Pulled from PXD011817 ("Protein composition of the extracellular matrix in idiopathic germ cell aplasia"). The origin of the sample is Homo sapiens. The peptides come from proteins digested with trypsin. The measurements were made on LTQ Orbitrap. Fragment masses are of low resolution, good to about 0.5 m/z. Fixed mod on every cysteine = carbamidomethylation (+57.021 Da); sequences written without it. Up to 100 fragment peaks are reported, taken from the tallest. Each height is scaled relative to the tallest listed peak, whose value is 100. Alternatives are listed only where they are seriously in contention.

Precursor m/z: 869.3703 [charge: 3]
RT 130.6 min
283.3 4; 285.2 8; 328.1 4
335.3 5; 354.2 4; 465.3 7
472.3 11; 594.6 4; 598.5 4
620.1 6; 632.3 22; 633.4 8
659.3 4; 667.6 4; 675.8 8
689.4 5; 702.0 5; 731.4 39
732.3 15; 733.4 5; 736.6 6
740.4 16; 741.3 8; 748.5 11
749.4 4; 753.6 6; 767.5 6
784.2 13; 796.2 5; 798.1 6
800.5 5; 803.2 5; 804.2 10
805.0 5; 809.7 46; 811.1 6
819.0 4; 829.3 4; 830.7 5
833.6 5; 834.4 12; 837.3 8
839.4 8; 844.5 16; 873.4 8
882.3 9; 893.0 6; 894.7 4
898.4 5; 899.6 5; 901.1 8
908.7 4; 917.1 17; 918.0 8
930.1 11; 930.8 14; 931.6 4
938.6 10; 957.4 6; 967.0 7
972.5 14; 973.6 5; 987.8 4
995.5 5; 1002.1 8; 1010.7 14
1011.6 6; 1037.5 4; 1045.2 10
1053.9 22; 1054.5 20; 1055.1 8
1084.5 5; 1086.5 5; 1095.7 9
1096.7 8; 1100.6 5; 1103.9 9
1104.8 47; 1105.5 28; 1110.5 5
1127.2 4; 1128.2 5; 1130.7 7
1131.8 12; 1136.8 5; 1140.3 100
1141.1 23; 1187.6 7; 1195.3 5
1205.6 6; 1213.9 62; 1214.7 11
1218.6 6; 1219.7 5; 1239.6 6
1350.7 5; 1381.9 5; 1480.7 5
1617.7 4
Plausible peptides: {"[+43.0058]-HFATSCHQDEYSQQIVCHCR": 0.75}
Assigned peaks: 335.3 (y2) | 472.3 (y3) | 632.3 (y4) | 731.4 (y5) | 844.5 (y6) | 972.5 (y7) | 1100.6 (y8) | 1187.6 (y9) | 1350.7 (y10) | 675.8 (y10++) | 740.4 (y11++) | 798.1 (y12++) | 930.8 (y14++) | 1010.7 (y15++) | 1053.9 (y16++) | 1104.8 (y17++) | 1140.3 (y18++) | 1213.9 (y19++) | 809.7 (y19+++) | 882.3 (b14++) | 938.6 (b15++) | 1045.2 (y16-H2O++) | 1095.7 (y17-H2O++) | 995.5 (b8-NH3) | 1110.5 (b9-NH3) | 1617.7 (b13-NH3) | 633.4 (y4 M+1) | 732.3 (y5 M+1) | 973.6 (y7 M+1)